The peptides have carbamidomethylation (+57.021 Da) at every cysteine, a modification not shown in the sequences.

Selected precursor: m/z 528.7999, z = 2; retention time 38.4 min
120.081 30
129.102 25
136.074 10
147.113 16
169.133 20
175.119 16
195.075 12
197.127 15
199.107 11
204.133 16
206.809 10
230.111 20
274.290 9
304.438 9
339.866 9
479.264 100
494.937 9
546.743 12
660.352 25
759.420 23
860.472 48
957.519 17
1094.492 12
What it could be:
1. VPTVEDVIGK (confidence 99%)
Calculated monoisotopic mass: 1055.5863 Da
Error: -1.0 ppm
Cleavages seen: 6 of 9
Source protein: Dihydropyrimidine dehydrogenase [NADP(+)] (dpyd-1, Q18164)
Organism: Caenorhabditis elegans
Peak labels:
y1	147.113
y2	204.133
y6	660.352
y7	759.420
y8	860.472
y9	957.519
y9++	479.264
b2	197.127
y1-H2O	129.102
a2	169.133
internal PT	199.107

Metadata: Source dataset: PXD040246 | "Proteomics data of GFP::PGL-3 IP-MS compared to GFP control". This sample is of Caenorhabditis elegans origin. Recorded for this sample: material: embryos; treatment: heat stress (26 °C); extract: GFP-Trap immunoprecipitation. The digesting enzyme was trypsin. The spectra come from Orbitrap Exploris 480, and fragmentation was by HCD.